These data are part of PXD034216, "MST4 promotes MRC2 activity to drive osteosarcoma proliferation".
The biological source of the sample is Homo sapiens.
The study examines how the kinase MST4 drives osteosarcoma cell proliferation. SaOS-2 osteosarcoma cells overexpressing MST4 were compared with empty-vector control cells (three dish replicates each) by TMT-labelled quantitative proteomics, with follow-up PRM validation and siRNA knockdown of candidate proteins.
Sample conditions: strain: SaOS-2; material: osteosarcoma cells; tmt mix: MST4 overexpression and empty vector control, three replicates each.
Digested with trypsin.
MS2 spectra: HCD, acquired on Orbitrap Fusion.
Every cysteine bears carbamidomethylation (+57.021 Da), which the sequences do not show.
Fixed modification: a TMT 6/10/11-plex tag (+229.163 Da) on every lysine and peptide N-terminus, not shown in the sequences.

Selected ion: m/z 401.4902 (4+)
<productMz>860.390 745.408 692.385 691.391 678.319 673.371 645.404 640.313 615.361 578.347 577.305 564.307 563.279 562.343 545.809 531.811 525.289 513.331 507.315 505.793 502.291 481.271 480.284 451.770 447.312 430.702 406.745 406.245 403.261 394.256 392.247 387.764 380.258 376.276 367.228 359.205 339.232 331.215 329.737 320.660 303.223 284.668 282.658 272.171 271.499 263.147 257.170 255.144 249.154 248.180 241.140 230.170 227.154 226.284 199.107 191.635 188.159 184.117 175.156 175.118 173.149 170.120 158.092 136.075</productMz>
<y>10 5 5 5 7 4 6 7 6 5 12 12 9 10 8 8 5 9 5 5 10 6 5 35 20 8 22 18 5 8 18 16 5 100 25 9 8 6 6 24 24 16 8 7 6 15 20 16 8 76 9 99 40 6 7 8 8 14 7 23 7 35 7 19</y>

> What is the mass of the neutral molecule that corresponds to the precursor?
The m/z less the proton mass (1.00728), all multiplied by 4, is 1601.932 Da.

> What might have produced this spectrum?
AKEN(deam)TSHK (prob. 0.98)

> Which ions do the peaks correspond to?
y1 +K 376.276
y2 +H 513.331
y2++ 257.170
b2++ +AK 329.737
b3++ +E 394.256
b4++ +N(deam) 451.770
b5++ +T 502.291
b6++ +S 545.809
intact tag 230.170

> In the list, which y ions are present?
y1 and y2.

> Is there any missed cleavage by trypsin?
The missed-cleavage count is 1, with no cut after K2.

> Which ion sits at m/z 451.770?
m/z 451.770: b4++, the first 4 residues (AKEN), charge 2+.